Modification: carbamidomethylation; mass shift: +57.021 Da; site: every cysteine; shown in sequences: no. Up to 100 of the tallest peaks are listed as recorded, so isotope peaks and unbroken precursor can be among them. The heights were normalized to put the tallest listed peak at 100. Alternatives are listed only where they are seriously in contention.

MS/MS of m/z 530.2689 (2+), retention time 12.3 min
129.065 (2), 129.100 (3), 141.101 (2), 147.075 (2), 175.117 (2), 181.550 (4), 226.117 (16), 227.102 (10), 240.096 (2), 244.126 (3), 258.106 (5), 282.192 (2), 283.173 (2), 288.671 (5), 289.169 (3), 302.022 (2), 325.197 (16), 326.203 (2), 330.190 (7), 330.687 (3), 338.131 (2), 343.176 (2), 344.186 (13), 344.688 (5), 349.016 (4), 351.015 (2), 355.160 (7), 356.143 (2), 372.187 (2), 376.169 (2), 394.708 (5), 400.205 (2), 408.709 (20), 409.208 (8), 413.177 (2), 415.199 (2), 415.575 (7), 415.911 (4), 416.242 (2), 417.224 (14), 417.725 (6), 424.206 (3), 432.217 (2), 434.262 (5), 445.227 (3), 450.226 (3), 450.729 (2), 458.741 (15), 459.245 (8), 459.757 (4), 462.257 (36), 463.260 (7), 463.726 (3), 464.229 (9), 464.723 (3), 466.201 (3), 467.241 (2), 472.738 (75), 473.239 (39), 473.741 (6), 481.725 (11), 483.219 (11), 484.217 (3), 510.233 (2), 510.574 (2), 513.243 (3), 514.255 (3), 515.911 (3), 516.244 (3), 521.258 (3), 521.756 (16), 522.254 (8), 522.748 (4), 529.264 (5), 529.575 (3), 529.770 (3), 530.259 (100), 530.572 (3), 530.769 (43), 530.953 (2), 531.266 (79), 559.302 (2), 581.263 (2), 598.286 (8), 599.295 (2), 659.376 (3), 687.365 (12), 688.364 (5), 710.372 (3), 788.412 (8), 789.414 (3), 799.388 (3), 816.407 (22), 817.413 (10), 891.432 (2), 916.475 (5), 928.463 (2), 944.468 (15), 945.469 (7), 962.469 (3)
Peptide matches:
* PARHPQEQP (prob. 99%)
Formula: C45H70N16O14
Share of listed intensity explained: 51%
Bonds covered: 8 of 8
Protein match: Proline-rich protein 4 (PRR4, Q16378)
Location: 124-132
Organism: Homo sapiens
Observed mass: 1058.523 Da
Residues the ladder does not order: none
Fragment ions:
  141.101 a2
  226.117 y2-H2O
  227.102 y2-NH3
  240.096 internal QE-H2O
  244.126 y2
  258.106 internal QE
  325.197 b3
  326.203 b3 M+1
  344.186 b6 2+
  344.688 b6 2+ M+1
  355.160 y3-H2O
  356.143 y3-NH3
  408.709 b7 2+
  409.208 b7 2+ M+1
  434.262 a4
  445.227 b4-NH3
  462.257 b4
  463.260 b4 M+1
  463.726 b8-H2O 2+
  464.229 b8-NH3 2+
  472.738 b8 2+
  473.239 b8 2+ M+1
  473.741 b8 2+ M+2
  483.219 y4-H2O
  521.258 prec-H2O 2+
  521.756 prec-NH3 2+
  522.254 prec-NH3 2+ M+1
  559.302 b5
  581.263 y5-NH3
  598.286 y5
  687.365 b6
  688.364 b6 M+1
  788.412 a7
  789.414 a7 M+1
  799.388 b7-NH3
  816.407 b7
  817.413 b7 M+1
  891.432 y7
  916.475 a8
  944.468 b8
  945.469 b8 M+1
  962.469 y8

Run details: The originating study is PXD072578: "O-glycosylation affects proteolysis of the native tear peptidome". Sampled organism(s): Homo sapiens. Endogenous (native) tear fluid peptides were profiled to characterise circulating O-glycopeptides and how O-glycan proximity affects proteolytic cleavage. Tear fluid from two individual donors and one pooled sample was analysed label-free without enzymatic digestion. Sample conditions: material: tear fluid; extract: endogenous peptides (10 kDa filtrate). Protease: none. Mass spectrometer Orbitrap Eclipse, fragmentation HCD.